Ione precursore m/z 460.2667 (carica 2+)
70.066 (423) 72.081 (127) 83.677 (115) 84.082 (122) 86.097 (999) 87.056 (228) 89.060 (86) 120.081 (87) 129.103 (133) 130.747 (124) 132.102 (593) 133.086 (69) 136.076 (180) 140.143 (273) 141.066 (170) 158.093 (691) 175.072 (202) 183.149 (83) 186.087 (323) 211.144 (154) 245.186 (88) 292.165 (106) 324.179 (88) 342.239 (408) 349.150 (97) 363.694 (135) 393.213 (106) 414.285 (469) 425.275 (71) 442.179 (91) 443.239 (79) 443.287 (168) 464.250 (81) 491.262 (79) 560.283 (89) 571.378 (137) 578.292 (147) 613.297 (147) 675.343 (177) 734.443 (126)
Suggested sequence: NAYKTPLL
Confidence in the match: 99%
Elemental formula: C43H70N10O12
Monoisotopic mass: 918.5175 Da
Error: +1.5 ppm
Backbone bonds with an ion: 6 of 7
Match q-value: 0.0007
Source protein: Probable ATP-dependent RNA helicase DHX37 (DHX37, Q8IY37)
Residues: 953-960
Protein's organism: Homo sapiens
Precursor neutral mass: 918.519 Da
Order not fixed by the main ion series: N1-A2
Fragment matches: y1+ +L = 132.102, y2+ +L = 245.186, y3+ +P = 342.239, y4+ +T = 443.287, y5+ +K = 571.378, y6+ +Y = 734.443, b2+ +NA = 186.087, b3+ +Y = 349.150, b5+ +KT = 578.292, b6+ +P = 675.343, y4-H2O+ = 425.275, b5-H2O+ = 560.283, a1+ = 87.056, a2+ = 158.093, int(PL-CO) = 183.149, int(PL) = 211.144, int(YK) = 292.165, int(YKT) = 393.213, int(AYKT) = 464.250, immonium P = 70.066, immonium K-NH3 = 84.082, immonium L/I = 86.097, immonium Y = 136.076

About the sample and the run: Sample source (organism): Homo sapiens. Experimental condition: material: leukemic blasts; clinical group: acute myeloid leukemia; extract: MHC class I peptides. The spectra come from peptides that were not subjected to protease digestion. Spectrometer: Q Exactive HF.